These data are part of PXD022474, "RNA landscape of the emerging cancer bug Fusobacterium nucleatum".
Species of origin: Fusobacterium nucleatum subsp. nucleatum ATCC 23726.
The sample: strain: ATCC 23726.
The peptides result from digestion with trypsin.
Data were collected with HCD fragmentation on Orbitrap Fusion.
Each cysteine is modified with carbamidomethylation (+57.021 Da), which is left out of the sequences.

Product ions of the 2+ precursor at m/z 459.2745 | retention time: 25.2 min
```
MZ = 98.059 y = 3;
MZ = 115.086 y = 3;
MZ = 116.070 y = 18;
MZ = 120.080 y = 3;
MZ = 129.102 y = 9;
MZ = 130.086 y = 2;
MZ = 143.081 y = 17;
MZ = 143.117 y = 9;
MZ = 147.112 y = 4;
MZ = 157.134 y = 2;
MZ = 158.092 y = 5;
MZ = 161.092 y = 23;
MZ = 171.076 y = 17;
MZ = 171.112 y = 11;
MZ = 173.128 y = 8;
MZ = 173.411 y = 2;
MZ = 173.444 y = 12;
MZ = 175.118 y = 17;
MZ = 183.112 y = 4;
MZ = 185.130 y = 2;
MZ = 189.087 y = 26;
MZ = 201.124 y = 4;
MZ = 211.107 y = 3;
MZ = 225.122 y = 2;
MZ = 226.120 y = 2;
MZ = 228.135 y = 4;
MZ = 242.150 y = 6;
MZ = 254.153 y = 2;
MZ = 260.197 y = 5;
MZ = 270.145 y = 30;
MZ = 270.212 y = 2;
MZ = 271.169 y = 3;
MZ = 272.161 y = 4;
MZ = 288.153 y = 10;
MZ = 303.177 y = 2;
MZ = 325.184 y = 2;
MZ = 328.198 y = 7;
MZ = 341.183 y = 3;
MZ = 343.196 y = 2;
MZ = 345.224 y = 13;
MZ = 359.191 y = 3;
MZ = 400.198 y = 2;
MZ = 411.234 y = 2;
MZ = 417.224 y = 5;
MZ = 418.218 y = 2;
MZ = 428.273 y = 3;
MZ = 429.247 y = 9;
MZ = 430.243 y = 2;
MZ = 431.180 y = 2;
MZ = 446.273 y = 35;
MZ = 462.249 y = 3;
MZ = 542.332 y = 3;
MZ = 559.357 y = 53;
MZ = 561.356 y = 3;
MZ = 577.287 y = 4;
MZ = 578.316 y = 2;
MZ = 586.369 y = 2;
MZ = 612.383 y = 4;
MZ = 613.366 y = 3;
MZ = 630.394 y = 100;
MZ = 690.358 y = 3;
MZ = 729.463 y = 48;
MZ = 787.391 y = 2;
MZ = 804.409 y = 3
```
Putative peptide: STVALTGIR
Match probability: 99%
Next best: none found
PTMs: none; Elemental formula: C39H72N12O13; Calculated mass: 916.5342 Da; Precursor error: +0.3 ppm; Explained intensity: 76%; Bond coverage: 6 of 8; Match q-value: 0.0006; Protein match: Heavy metal translocating P-type ATPase (HMPREF0397_1123, D5RD38); Position in protein: 135-143; Taxon: Fusobacterium nucleatum; Neutral mass: 916.534 Da
Fragment annotation:
143.117 internal VA-CO
157.134 internal AL-CO
158.092 y1-NH3
161.092 a2
171.076 b2-H2O
171.112 internal VA
173.128 internal TV-CO
175.118 y1
183.112 internal TV-H2O
185.130 internal AL
189.087 b2
201.124 internal TV
270.145 b3-H2O
272.161 internal TVA
288.153 b3
328.198 y3-NH3
341.183 b4-H2O
343.196 internal ALTG
345.224 y3
359.191 b4
429.247 y4-NH3
446.273 y4
542.332 y5-NH3
559.357 y5
612.383 y6-H2O
613.366 y6-NH3
630.394 y6
729.463 y7